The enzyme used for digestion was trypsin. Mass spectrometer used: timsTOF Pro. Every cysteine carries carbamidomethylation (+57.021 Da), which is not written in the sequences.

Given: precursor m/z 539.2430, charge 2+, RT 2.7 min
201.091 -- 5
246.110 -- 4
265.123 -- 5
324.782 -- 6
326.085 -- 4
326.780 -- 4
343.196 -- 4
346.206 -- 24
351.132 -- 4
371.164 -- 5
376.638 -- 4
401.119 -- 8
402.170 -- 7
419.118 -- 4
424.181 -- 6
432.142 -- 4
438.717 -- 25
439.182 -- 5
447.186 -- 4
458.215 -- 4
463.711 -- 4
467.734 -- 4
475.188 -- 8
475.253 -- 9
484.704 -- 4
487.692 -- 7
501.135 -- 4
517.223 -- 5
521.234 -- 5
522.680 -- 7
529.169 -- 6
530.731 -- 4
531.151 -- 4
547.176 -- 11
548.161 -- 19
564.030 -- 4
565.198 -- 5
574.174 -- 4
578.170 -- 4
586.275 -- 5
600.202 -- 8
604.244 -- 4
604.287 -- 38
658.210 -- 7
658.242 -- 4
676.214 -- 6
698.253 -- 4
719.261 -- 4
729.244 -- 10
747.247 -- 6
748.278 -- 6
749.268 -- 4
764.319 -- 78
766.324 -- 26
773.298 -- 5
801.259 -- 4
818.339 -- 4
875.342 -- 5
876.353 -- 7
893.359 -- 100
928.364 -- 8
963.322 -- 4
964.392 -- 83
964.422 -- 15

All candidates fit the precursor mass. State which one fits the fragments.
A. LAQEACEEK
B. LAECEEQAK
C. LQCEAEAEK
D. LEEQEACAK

Best fit: B
Ion matches (b and y): 3 for A, 7 for B, 1 for C and 1 for D.

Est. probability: 99%
Fragment assignments: 346.206: y3 | 419.118: int. ECE | 447.186: y7^2 | 458.215: y4-17 | 475.253: y4 | 530.731: parent-17^2 | 547.176: int. CEEQ | 548.161: int. ECEE | 586.275: y5-18 | 604.287: y5 | 764.319: y6 | 875.342: y7-18 | 893.359: y7 | 964.392: y8